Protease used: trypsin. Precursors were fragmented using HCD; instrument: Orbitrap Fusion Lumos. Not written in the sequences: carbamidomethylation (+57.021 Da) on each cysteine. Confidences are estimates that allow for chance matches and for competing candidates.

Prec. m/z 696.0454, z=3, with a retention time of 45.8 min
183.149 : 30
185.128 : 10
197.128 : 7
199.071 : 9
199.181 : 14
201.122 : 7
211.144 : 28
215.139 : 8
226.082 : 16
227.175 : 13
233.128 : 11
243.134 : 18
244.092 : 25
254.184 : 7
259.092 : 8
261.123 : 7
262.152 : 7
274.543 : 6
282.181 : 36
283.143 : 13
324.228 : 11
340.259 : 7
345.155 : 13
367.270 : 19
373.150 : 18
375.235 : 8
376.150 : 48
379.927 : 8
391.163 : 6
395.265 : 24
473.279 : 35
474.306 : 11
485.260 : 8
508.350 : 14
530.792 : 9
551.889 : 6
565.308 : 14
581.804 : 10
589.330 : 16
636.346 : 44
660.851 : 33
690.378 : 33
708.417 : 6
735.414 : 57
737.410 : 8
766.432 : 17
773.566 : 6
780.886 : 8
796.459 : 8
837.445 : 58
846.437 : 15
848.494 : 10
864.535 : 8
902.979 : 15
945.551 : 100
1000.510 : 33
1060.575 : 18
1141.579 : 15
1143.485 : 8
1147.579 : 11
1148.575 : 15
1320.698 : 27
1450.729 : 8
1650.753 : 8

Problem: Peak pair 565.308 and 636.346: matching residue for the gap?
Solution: Here the gap is 71.038, a match for alanine (A) with its residue mass of 71.037.

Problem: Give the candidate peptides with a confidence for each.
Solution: APIIIEEPYDPIVAFRDK
Match confidence: 0.99

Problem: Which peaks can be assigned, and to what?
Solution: internal PI-CO (183.149) | internal II-CO (199.181) | internal PI (211.144) | internal IE-CO (215.139) | internal II (227.175) | internal PY-CO (233.128) | internal IE (243.134) | a3 (254.184) | internal EE (259.092) | internal PY (261.123) | b3 (282.181) | internal PII (324.228) | internal III (340.259) | a4 (367.270) | internal PYD (376.150) | b4 (395.265) | y8++ (473.279) | internal IIEE (485.260) | b5 (508.350) | y9++ (530.792) | y4 (565.308) | y5 (636.346) | y11++ (660.851) | y6 (735.414) | b7 (766.432) | y13-H2O++ (780.886) | y14++ (846.437) | y7 (848.494) | y15++ (902.979) | y8 (945.551) | y9 (1060.575) | b10 (1141.579) | y11 (1320.698)

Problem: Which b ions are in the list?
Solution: b3, b4, b5, b7 and b10.

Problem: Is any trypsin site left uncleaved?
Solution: Number missed: 1, directly after R16.

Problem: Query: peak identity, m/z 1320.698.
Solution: Ion y11 is the peak at m/z 1320.698: the last 11 residues (PYDPIVAFRDK), charge 1+.